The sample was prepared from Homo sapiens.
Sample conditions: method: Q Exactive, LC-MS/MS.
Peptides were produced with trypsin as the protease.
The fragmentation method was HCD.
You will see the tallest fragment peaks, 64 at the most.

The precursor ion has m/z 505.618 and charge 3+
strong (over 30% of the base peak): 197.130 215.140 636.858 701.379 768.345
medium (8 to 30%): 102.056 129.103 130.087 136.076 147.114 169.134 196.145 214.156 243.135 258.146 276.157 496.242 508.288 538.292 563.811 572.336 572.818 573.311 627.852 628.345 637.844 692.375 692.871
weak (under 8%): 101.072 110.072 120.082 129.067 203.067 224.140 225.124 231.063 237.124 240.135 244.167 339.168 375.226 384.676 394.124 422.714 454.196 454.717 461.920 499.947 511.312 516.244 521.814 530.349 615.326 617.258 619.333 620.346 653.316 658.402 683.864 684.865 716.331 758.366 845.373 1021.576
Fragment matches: 101.072 Imm-Q | 102.056 Imm-E | 129.103 y(1)-H2O+ | 130.087 y(1)-NH3+ | 147.114 y(1)+ | 215.140 a(2)+ | 225.124 b(2)-H2O+ | 243.135 b(2)+ | 516.244 int(EETR) | 521.814 y(8)++ | 530.349 y(4)+ | 572.336 y(9)++ | 627.852 y(10)-H2O++ | 628.345 y(10)-NH3++ | 636.858 y(10)++ | 658.402 y(5)+ | 684.865 b(11)++ | 692.375 y(11)-H2O++ | 692.871 y(11)-NH3++ | 701.379 y(11)++ | 758.366 b(6)+
Interpretation: LEETREVQNLRK
Match probability: 0.99
Modifications: none; Elemental formula: C63H111N21O22; Calculated monoisotopic mass: 1513.8213 Da; Share of listed intensity explained: 55%; Bond coverage: 8 of 11; Taxon: Homo sapiens; Residues whose order the peaks leave open: R5-E6, N9-R11